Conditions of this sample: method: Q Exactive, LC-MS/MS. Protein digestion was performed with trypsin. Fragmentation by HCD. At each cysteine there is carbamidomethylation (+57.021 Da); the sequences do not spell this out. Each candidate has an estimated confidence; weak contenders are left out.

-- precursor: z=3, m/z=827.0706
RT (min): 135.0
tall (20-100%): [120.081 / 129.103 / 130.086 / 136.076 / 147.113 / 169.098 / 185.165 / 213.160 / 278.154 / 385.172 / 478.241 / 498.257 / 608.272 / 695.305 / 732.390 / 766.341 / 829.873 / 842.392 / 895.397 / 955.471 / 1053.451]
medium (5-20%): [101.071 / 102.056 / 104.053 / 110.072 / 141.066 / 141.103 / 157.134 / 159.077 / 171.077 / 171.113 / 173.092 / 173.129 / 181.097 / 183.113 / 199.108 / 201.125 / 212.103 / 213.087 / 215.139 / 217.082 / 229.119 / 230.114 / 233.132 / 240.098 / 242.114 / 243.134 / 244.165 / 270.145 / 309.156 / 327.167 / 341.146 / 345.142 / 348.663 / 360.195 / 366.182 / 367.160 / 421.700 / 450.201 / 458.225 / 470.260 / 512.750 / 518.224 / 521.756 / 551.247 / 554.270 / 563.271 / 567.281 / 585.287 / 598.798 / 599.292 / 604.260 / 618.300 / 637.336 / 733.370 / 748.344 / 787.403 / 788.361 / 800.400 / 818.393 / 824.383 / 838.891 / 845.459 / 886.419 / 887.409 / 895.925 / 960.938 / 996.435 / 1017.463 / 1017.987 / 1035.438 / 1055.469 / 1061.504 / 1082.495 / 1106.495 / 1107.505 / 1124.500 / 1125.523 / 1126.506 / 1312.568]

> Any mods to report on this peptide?
Yes, it carries deamidation on N23.

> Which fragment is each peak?
147.113 is y1, 278.154 is y2, 450.201 is y4, 551.247 is y5, 608.272 is y6, 695.305 is y7, 766.341 is y8, 895.397 is y9, 996.435 is y10, 1053.451 is y11, 1124.500 is y12, 1312.568 is y14, 213.160 is b2, 129.103 is y1-H2O, 130.086 is y1-NH3, 1035.438 is y11-H2O, 518.224 is y11-H2O^2, 1106.495 is y12-H2O, 604.260 is y13-H2O^2, 1125.523 is y23-NH3^2, 185.165 is a2, 212.103 is int(TAG-H2O), 230.114 is int(TAG), 270.145 is int(PAT), 345.142 is int(SEQ), 385.172 is int(PATD), 458.225 is int(LSEQ), 498.257 is int(PATDL), 585.287 is int(PATDLS), 101.071 is immonium Q, 102.056 is immonium E, 104.053 is immonium M, 1107.505 is y12-H2O isotope

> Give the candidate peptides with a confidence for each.
VIPATDLSEQISTAGTEASGTGN[Deamidated]MK
P(correct): 99%
Next best: none close

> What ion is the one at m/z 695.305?
The m/z 695.305 peak is y7, meaning the last 7 residues (SGTGNMK), charge 1+.

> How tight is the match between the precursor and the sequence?
Taking 827.0671 as the calculated m/z, the error equals +4.2 ppm.

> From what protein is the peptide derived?
Glycogen phosphorylase, liver form (PYGL, P06737), residues 657 to 681.